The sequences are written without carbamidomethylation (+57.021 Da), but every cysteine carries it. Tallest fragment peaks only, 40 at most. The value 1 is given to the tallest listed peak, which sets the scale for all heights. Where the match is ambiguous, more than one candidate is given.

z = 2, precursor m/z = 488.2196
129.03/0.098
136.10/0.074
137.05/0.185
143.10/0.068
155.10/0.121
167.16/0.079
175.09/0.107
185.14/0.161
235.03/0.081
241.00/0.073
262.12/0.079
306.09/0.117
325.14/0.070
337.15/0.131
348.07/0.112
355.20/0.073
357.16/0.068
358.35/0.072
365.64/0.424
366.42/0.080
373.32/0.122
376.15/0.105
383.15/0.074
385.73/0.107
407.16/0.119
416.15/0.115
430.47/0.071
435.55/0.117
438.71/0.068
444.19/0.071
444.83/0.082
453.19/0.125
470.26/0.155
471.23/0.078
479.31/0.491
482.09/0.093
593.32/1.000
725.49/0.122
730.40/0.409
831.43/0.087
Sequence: SGTHNMYR[Label:13C(6)15N(4)], probability 99%
Molecular formula: C33[13C]6H60N10[15N]4O13S; Error: -2.2 ppm; Share of listed intensity explained: 44%; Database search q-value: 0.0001; Protein match: Large ribosomal subunit protein eL20 (RPL18A, Q02543); Species: Homo sapiens; Neutral mass: 974.425 Da; Residues whose order the peaks leave open: N5-Y7
Explained peaks: immonium Y (136.10), y1-H2O (167.16), y1 (185.14), a4 (355.20), y5^2+ (365.64), b4 (383.15), y6^2+ (416.15), y7^2+ (444.83), y4 (593.32), y5 (730.40), y6 (831.43)

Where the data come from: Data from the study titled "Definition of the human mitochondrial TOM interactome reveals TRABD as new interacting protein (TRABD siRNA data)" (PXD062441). The sample under study is from Homo sapiens. Sample details: strain: HEK293 Flp-In T-REx; material: whole cell lysate; medium: SILAC DMEM high glucose with 10% dialyzed FBS; time: 72 h after siRNA transfection; silac mix: TRABD siRNA versus non-targeting siRNA. The digesting enzyme was trypsin. The instrument in this experiment was Orbitrap Ascend; ions were fragmented by HCD. Fragment masses are of low resolution, good to about 0.5 m/z.